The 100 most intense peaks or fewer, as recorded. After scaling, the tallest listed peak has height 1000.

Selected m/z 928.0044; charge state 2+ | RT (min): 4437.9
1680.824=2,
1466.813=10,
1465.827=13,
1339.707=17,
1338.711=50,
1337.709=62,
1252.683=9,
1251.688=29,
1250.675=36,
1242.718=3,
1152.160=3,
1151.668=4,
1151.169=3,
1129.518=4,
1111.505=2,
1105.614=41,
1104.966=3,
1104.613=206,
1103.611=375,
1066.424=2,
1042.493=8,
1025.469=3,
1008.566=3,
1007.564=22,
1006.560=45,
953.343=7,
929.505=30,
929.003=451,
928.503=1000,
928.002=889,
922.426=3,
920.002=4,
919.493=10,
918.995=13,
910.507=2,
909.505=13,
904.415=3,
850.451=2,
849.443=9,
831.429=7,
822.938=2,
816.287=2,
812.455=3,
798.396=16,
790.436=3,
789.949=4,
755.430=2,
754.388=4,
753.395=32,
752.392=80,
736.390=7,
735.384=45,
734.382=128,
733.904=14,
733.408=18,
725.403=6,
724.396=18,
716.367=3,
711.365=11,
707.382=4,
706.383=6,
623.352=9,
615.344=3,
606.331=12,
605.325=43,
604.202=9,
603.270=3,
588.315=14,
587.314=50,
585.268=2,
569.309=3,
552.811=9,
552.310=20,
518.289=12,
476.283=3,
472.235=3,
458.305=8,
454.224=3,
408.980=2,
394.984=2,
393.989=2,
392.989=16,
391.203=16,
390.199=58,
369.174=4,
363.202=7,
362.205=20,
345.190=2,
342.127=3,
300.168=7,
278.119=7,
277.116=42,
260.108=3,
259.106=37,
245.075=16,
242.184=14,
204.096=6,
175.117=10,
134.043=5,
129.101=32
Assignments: 175.117 -> y(1) | 458.305 -> y(4) | 755.430 -> y(7) | 812.455 -> y(8) | 909.505 -> y(9) | 1006.560 -> y(10) | 1103.611 -> y(11) | 552.310 -> y(11) 2+ | 1250.675 -> y(12) | 1337.709 -> y(13) | 733.408 -> y(14) 2+ | 789.949 -> y(15) 2+ | 277.116 -> b(2) | 390.199 -> b(3) | 518.289 -> b(4) | 605.325 -> b(5) | 752.392 -> b(6) | 849.443 -> b(7) | 724.396 -> y(14)-H2O 2+ | 259.106 -> b(2)-H2O | 587.314 -> b(5)-H2O | 734.382 -> b(6)-H2O | 831.429 -> b(7)-H2O | 362.205 -> a(3) | 918.995 -> precursor-H2O 2+ | 928.002 -> precursor 2+ | 242.184 -> LK internal | 345.190 -> KSF-H2O internal | 363.202 -> KSF internal | 476.283 -> FLKS internal | 260.108 -> b(2)-H2O M+1 | 278.119 -> b(2) M+1 | 391.203 -> b(3) M+1 | 552.811 -> y(11) 2+ M+1 | 588.315 -> b(5)-H2O M+1 | 606.331 -> b(5) M+1 | 733.904 -> y(14) 2+ M+1 | 735.384 -> b(6)-H2O M+1 | 736.390 -> b(6)-H2O M+2 | 753.395 -> b(6) M+1 | 850.451 -> b(7) M+1 | 910.507 -> y(9) M+1 | 919.493 -> precursor-H2O 2+ M+1 | 920.002 -> precursor-H2O 2+ M+2 | 928.503 -> precursor 2+ M+1 | 929.003 -> precursor 2+ M+2 | 929.505 -> precursor 2+ M+3 | 1007.564 -> y(10) M+1 | 1008.566 -> y(10) M+2 | 1104.613 -> y(11) M+1 | 1105.614 -> y(11) M+2 | 1251.688 -> y(12) M+1 | 1252.683 -> y(12) M+2 | 1338.711 -> y(13) M+1 | 1339.707 -> y(13) M+2
Match: [Acetyl]-SFLKSFPPPGPAEGLLR (prob. 0.99)
Modified residues: acetylation on the N-terminus | Chemical formula: C88H135N21O23 | Precursor error: -5.2 ppm | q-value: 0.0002 | From protein: Methylosome subunit pICln (CLNS1A, P54105) | Taxon: Homo sapiens

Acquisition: The sample comes from Homo sapiens. Protein cleavage by trypsin. Instrument: Q Exactive.